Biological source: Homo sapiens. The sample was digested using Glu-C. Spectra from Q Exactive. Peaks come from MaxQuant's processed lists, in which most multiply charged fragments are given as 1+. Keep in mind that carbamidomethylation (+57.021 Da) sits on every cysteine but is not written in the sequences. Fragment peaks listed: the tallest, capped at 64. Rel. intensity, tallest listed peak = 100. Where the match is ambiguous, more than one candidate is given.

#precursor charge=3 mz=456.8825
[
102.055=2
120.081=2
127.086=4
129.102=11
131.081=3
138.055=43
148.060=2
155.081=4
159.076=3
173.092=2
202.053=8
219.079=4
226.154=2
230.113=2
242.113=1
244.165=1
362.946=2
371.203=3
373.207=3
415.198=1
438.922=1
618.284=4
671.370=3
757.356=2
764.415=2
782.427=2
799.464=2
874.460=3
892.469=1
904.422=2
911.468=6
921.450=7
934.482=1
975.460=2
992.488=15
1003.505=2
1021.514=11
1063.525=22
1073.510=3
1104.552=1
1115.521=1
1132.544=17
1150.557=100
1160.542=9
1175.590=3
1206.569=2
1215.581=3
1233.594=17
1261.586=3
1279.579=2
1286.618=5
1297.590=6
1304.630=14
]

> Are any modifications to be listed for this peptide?
Yes. To report: oxidation on M2.

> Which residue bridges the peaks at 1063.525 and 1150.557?
Subtraction gives 87.032, which matches the residue mass of serine (S) (87.032).

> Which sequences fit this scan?
1) AM(+15.99)SAAFRGQREE, 99%

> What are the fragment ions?
102.055  imm. E
120.081  imm. F
131.081  SA-CO internal
148.060  y1
155.081  b2-CH4SO
159.076  SA internal
219.079  b2
230.113  SAA internal
242.113  b3-CH4SO
618.284  y5
757.356  y6-NH3
904.422  y7-NH3
921.450  y7
975.460  y8-NH3
992.488  y8
1063.525  y9
1132.544  y10-H2O
1150.557  y10
1233.594  y11-CH4SO
1279.579  y11-H2O
1297.590  y11

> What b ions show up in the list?
b2.